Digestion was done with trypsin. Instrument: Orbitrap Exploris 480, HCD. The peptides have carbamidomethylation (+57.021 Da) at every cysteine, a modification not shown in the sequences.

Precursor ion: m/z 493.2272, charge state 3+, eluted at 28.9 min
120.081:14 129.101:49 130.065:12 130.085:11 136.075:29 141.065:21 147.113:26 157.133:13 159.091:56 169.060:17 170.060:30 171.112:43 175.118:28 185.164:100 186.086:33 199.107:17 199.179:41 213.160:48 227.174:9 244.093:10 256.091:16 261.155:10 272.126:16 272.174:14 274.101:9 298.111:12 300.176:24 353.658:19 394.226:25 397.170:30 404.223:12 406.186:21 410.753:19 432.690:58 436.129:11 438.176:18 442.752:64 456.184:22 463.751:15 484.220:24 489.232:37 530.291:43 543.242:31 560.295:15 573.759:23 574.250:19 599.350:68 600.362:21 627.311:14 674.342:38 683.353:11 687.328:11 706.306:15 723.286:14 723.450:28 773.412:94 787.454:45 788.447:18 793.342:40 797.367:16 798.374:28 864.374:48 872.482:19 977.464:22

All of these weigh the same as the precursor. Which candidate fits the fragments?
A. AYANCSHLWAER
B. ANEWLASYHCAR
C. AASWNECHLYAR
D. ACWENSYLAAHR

Best fit: B
Matches (b and y ions) = 1 for A, 13 for B, 1 for C and 1 for D.

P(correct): 99%
Peak identities: {"136.075": "immonium Y", "159.091": "immonium W", "169.060": "b2-NH3", "175.118": "y1", "186.086": "b2", "272.126": "y4++", "353.658": "y5++", "397.170": "y6++", "406.186": "y3", "432.690": "y7++", "489.232": "y8++", "543.242": "y4", "573.759": "y9-NH3++", "706.306": "y5", "793.342": "y6", "864.374": "y7", "977.464": "y8"}